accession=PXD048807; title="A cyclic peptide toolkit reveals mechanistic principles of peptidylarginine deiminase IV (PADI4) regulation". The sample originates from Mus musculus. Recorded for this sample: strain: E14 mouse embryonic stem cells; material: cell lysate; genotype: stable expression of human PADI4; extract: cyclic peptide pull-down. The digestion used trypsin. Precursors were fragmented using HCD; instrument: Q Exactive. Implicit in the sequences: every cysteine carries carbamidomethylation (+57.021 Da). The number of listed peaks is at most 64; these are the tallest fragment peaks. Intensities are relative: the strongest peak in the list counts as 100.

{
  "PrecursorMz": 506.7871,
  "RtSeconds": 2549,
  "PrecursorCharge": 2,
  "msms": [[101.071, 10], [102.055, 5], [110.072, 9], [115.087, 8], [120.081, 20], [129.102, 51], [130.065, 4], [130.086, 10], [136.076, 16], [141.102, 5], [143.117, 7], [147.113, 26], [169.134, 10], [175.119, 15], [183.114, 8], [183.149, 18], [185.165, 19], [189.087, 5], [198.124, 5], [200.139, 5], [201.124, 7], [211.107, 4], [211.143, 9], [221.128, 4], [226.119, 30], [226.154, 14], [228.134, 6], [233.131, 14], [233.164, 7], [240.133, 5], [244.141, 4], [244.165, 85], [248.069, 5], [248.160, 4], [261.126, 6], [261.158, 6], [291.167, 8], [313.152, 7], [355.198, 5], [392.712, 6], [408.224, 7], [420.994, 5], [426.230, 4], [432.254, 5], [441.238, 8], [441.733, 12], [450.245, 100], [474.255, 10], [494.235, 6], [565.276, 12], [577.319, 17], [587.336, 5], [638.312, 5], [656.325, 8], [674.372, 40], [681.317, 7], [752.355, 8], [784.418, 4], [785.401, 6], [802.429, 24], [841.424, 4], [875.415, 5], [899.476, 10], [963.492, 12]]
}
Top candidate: LPQSITEPK 99%
Modified residues: none; Calculated mass: 1011.5601 Da; Explained intensity: 65%; Backbone bonds with an ion: 7 of 8; From protein: E3 ubiquitin-protein ligase listerin (Ltn1, Q6A009)
Annotated peaks: {"101.071": "Q immonium", "102.055": "E immonium", "129.102": "y1-H2O", "130.086": "y1-NH3", "147.113": "y1", "183.114": "SI-H2O internal", "183.149": "a2", "198.124": "PQ-CO internal", "201.124": "SI internal", "211.143": "b2", "226.119": "PQ internal", "226.154": "y2-H2O", "244.165": "y2", "313.152": "PQS internal", "355.198": "y3-H2O", "392.712": "y7-H2O²⁺", "408.224": "b4-H2O", "426.230": "b4", "441.238": "y8-H2O²⁺", "441.733": "y8-NH3²⁺", "450.245": "y8²⁺", "474.255": "y4", "587.336": "y5", "656.325": "PQSITE internal", "674.372": "y6", "784.418": "y7-H2O", "785.401": "y7-NH3", "802.429": "y7", "899.476": "y8"}